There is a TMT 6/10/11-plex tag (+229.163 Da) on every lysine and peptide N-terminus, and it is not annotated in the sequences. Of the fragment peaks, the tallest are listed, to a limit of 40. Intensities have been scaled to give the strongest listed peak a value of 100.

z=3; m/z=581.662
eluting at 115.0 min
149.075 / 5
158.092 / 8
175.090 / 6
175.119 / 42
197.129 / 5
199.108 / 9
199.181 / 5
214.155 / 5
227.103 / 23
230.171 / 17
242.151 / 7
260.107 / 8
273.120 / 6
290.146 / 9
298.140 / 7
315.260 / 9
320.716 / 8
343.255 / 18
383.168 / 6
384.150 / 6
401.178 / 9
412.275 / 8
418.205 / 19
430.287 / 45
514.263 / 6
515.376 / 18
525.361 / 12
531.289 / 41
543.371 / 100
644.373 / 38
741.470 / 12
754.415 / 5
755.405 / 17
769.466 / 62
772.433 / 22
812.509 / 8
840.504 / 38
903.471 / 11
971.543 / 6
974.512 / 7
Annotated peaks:
158.092 y1-NH3
175.119 y1
199.108 int PE-CO
214.155 int QL-CO
227.103 int PE
230.171 cleaved tag
242.151 int QL
260.107 int MQ
273.120 y2-NH3
290.146 y2
298.140 int PEA
315.260 a1
343.255 b1
401.178 y3-NH3
412.275 b2-H2O
418.205 y3
430.287 b2
514.263 y4-NH3
515.376 a3
525.361 b3-H2O
531.289 y4
543.371 b3
644.373 y5
741.470 a5
754.415 y6-H2O
755.405 y6-NH3
769.466 b5
772.433 y6
812.509 a6
840.504 b6
903.471 y7
971.543 b7
974.512 y8
Top candidate: ISLPEAMQLLQDR (0.99)
Modifications: only the fixed ones
Molecular formula: C73[13C]4H132N19[15N]O23S
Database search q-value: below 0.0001
Neutral mass: 1741.964 Da
Residues whose order the peaks leave open: P4-E5

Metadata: The material is from Homo sapiens. Recorded for this sample: strain: HUDEP2; material: cells; mixed conditions: wild type and HBB knockout. The protease here was trypsin. The instrument was LTQ Orbitrap, and the fragmentation method was HCD.